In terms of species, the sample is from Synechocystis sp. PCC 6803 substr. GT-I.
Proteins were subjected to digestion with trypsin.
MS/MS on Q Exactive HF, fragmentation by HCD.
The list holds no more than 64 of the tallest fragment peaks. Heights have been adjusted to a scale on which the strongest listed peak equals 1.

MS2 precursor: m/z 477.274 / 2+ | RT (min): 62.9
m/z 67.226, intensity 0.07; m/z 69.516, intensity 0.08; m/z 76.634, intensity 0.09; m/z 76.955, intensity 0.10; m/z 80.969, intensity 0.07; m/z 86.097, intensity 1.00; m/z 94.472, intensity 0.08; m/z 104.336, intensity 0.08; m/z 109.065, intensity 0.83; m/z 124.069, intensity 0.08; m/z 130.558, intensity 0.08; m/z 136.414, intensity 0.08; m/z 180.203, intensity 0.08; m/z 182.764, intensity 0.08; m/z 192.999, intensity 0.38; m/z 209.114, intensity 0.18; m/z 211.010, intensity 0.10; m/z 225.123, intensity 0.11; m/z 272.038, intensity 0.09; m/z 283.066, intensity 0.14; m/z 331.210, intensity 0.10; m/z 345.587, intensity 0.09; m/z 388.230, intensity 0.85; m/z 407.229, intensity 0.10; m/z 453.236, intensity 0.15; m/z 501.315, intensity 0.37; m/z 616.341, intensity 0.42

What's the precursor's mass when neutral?
From (m/z − 1.00728) × 2 we get 952.533 Da.

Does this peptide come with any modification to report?
Yes. Modification list: cyclisation to pyroglutamate on the N-terminus.

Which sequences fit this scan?
1. [Gln->pyro-Glu]-QLLDLGVGR | 99%

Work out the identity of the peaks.
imm L/I: 86.097
b2: 225.123
y3: 331.210
y4: 388.230
b4: 453.236
y5: 501.315
y6: 616.341

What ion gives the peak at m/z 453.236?
That peak, m/z 453.236, is b4: the first 4 residues (QLLD), charge 1+.

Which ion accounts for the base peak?
Peak m/z 86.097 -> imm L/I: the immonium ion of leucine or isoleucine.

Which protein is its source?
1-(5-phosphoribosyl)-5-[(5-phosphoribosylamino)methylideneamino] imidazole-4-carboxamide isomerase (hisA, P74561), residues 91 to 99.